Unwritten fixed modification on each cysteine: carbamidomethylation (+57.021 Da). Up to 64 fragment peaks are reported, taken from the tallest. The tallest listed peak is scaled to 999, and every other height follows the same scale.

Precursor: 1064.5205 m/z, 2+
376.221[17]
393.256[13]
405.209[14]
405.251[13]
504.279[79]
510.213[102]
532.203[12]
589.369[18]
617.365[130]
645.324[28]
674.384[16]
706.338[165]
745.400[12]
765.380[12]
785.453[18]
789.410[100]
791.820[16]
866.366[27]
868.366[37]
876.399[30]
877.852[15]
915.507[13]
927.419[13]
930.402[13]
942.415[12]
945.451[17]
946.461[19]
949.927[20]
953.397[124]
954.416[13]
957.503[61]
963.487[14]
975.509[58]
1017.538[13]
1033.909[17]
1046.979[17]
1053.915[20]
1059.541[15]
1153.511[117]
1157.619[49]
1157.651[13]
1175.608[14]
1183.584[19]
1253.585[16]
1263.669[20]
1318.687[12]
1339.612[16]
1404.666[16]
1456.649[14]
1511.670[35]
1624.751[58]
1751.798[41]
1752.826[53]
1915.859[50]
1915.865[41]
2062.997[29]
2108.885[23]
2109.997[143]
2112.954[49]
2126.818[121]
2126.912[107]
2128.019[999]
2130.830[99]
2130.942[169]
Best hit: VIYQIGDSVSLSCPVGMM[+15.9949]R 50%; VIYQIGDSVSLSCPVGM[+15.9949]MR 45%
Assigned peaks (best match): y4+ = 510.21 | y6+ +PV = 706.34 | y7+ +C = 866.37 | y8+ +S = 953.40 | y10+ +SL = 1153.51 | y12+ +SV = 1339.61 | y14+ +GD = 1511.67 | y15+ +I = 1624.75 | y17+ +YQ = 1915.87 | b3+ +VIY = 376.22 | b4+ +Q = 504.28 | b5+ +I = 617.37 | b6+ +G = 674.38 | b7+ +D = 789.41 | b9+ +SV = 975.51 | y17-NH3++ = 949.93 | b9-H2O+ = 957.50 | b11-H2O+ = 1157.62 | b13-H2O+ = 1404.67 | a5+ = 589.37 | prec+ = 2128.02 | internal IYQ = 405.21

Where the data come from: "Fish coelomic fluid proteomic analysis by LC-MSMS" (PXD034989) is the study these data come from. The digest was prepared with trypsin. Recorded on timsTOF Pro.